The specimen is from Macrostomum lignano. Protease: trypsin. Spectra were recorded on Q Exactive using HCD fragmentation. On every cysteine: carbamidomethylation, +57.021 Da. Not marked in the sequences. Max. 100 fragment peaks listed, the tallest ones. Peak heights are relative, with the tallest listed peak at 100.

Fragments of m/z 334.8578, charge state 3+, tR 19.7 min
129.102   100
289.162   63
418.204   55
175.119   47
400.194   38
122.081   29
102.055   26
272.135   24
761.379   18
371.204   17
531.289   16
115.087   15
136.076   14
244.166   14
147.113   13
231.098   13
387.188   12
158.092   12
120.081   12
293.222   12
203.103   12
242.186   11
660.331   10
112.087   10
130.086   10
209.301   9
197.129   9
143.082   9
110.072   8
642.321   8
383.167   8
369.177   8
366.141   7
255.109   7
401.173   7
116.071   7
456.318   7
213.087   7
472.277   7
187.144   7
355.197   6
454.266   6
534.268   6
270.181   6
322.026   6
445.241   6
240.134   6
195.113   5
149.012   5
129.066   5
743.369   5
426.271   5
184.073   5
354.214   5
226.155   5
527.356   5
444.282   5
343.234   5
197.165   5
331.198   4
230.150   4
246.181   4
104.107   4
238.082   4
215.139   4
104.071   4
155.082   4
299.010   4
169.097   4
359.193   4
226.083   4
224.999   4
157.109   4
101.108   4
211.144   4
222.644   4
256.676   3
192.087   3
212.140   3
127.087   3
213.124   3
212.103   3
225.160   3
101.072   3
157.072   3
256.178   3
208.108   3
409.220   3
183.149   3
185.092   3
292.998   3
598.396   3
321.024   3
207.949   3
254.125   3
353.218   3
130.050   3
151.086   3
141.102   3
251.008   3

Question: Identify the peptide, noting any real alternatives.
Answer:
* LKTELENR (confidence 0.99)

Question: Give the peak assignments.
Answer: y2 = 289.16; y3 = 418.20; y1 = 175.12; y3-H2O = 400.19; imm(E) = 102.06; y2-NH3 = 272.14; y6 = 761.38; y4 = 531.29; y1-NH3 = 158.09; b2 = 242.19; y5 = 660.33; imm(R-NH3) = 112.09; y5-H2O = 642.32; b4 = 472.28; b4-H2O = 454.27; y7++ = 445.24; y6-H2O = 743.37; a4 = 444.28; b3 = 343.23; int KTE = 359.19; y1-H2O = 157.11; imm(K) = 101.11; b2-NH3 = 225.16